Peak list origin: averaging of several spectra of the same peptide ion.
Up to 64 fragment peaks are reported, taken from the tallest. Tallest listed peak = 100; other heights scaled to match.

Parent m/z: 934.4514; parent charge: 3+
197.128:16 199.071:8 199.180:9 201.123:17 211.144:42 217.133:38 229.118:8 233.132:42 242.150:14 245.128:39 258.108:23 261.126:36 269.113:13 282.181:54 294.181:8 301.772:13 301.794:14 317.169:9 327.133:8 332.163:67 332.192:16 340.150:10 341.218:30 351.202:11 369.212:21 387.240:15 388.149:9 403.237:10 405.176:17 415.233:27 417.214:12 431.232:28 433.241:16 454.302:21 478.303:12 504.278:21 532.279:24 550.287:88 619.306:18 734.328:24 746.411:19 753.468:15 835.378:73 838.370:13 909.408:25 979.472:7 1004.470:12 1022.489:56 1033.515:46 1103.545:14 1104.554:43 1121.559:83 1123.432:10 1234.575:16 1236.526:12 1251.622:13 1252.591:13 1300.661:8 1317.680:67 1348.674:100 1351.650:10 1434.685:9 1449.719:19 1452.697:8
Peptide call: M(ox)IAVTTTSGTGSEVTPF(deam)AVVTDDATGQK
Chance of being right: 99%
Explained intensity: 35% | Protein match: Bifunctional aldehyde-alcohol dehydrogenase AdhE (adhE, P0A9Q7) | Residues whose order the peaks leave open: M1-I2, T6-T10, G11-V14, P16-F17, G26-K28
Peak identities: b2-CH4SO = 197.13 | a2 = 233.13 | b2 = 261.13 | b3 = 332.16 | y3 = 332.19 | a4 = 403.24 | y4-H2O = 415.23 | b4 = 431.23 | y4 = 433.24 | y5 = 504.28 | b5 = 532.28 | y6 = 619.31 | y7 = 734.33 | y8 = 835.38 | b10 = 979.47 | y10 = 1033.52 | y11 = 1104.55 | b13-H2O = 1234.58 | b14 = 1351.65 | b15-H2O = 1434.69 | b15 = 1452.70

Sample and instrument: The sample was obtained from Escherichia coli. The fragments were produced by HCD.